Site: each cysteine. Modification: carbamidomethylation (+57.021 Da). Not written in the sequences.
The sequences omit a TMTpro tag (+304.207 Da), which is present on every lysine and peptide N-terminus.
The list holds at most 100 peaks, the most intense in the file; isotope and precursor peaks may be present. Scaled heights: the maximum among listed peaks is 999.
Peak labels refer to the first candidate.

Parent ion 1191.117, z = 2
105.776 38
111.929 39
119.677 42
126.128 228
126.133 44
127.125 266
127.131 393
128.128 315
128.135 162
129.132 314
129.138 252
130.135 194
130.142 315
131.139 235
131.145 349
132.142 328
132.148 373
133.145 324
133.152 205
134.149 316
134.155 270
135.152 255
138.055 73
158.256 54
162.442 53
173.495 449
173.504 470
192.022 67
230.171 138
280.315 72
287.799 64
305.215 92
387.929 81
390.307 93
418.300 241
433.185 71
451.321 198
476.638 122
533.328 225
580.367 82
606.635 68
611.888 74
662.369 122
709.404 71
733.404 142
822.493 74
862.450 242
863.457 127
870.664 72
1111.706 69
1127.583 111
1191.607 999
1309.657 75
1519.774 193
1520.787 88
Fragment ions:
451.321 y1 +K
580.367 y2 +E
709.404 y3 +E
822.493 y4 +L
1309.657 y8
1519.774 y10 +PL
418.300 b1 +I
533.328 b2 +D
662.369 b3 +E
733.404 b4 +A
862.450 b5 +E
390.307 a1
305.215 whole tag
126.128 tag reporter
126.133 tag reporter
127.125 tag reporter
127.131 tag reporter
128.128 tag reporter
128.135 tag reporter
129.132 tag reporter
129.138 tag reporter
130.135 tag reporter
130.142 tag reporter
131.139 tag reporter
131.145 tag reporter
132.142 tag reporter
132.148 tag reporter
133.145 tag reporter
133.152 tag reporter
134.149 tag reporter
134.155 tag reporter
135.152 tag reporter
863.457 b5 isotope
1520.787 y10 isotope
Interpretation: IDEAEPLNDEELEEK
How sure: 99%
PTMs: only the fixed ones | Chemical formula: C90[13C]14H167N19[15N]4O39 | Protein: SWI/SNF-related matrix-associated actin-dependent regulator of chromatin subfamily A member 5 (Smarca5, Q91ZW3) | Protein positions: 819-833 | Precursor neutral mass: 2380.219 Da

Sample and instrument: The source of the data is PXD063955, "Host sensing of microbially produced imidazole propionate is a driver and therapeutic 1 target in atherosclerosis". Source organism: Mus musculus. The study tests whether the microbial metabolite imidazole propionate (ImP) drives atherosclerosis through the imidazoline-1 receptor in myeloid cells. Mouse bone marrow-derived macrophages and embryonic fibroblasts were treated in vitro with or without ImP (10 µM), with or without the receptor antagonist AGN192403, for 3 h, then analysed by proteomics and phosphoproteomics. Enzymatic digestion was performed using trypsin. For these measurements the instrument was Orbitrap Fusion and fragmentation was done by HCD.